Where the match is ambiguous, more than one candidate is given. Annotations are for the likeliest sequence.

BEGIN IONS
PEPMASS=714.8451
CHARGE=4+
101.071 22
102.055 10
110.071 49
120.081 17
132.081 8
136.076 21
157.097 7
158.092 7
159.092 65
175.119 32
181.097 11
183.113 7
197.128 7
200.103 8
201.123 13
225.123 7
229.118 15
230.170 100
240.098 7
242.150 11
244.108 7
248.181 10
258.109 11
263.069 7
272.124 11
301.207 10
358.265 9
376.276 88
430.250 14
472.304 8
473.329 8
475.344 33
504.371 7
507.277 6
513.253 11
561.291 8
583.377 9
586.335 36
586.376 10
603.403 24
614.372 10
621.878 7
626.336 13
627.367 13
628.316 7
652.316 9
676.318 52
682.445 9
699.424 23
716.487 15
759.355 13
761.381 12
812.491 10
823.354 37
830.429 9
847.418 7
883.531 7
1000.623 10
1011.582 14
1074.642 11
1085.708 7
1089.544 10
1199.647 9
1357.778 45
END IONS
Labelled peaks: y1 = 175.119, y4 = 513.253, y5 = 626.336, y13++ = 761.381, b1 = 301.207, b2 = 430.250, b3 = 561.291, b4 = 676.318, b5 = 823.354, y1-NH3 = 158.092, b5-CH4SO = 759.355, internal-GVD = 272.124, immonium Q = 101.071, immonium E = 102.055, immonium H = 110.071, immonium W = 159.092, cleaved tag = 230.170
Sequences that fit: {"[+229.1629]-AEMDM[+15.9949]VAWGVDLASVEQH[+15.9949]INSHR": "55%", "[+229.1629]-AEMDM[+15.9949]VAW[+15.9949]GVDLASVEQHINSHR": "35%"}
The site of the modification is ambiguous.
Protein: Desmoplakin (DSP, P15924); Protein positions: 200-222; Neutral mass: 2855.351 Da

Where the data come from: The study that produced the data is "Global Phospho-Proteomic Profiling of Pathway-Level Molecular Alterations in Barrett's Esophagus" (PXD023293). This sample is of Homo sapiens origin. Recorded for this sample: material: esophageal biopsy; multiplexed: Barrett's esophagus, paired adjacent normal and non-Barrett's control biopsies. The peptides result from digestion with trypsin. MS used: Q Exactive HF-X. The peak lists were processed by MaxQuant, which moves fragments of known charge to their 1+ m/z.